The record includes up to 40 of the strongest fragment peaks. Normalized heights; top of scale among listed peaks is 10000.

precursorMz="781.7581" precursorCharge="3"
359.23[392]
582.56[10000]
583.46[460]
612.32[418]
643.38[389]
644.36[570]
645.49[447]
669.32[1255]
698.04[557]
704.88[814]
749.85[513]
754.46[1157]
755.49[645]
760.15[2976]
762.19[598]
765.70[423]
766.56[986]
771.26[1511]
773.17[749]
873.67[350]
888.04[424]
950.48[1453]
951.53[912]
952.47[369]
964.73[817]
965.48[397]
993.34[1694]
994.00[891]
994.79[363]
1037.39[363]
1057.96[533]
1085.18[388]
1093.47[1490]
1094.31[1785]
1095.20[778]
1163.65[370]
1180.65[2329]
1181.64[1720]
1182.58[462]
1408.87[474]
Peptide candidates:
1. [+229.1629]-EGPVGLP[+15.9949]GIDGRP[+15.9949]GPIGPAGP[+15.9949]R (outside chance, 10%)
2. [+229.1629]-EGPVGLP[+15.9949]GIDGRP[+15.9949]GP[+15.9949]IGPAGPR (outside chance, 10%)
3. [+229.1629]-EGPVGLP[+15.9949]GIDGRP[+15.9949]GPIGP[+15.9949]AGPR (outside chance, 10%)
The doubt is over which residue is modified.
Labelled peaks (best match):
359.23  b1
582.56  y12^2+
612.32  b4
669.32  b5
950.48  y10
951.53  y10 13C
964.73  y20^2+ or b18^2+
993.34  y21^2+
1085.18  b21^2+
1163.65  y12
1180.65  b10
1181.64  b10 13C

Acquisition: The specimen is from Mus musculus. Proteins were subjected to digestion with trypsin. MS instrument: Orbitrap Fusion Lumos | fragmentation: CID. Fragment m/z values are accurate only to about 0.5.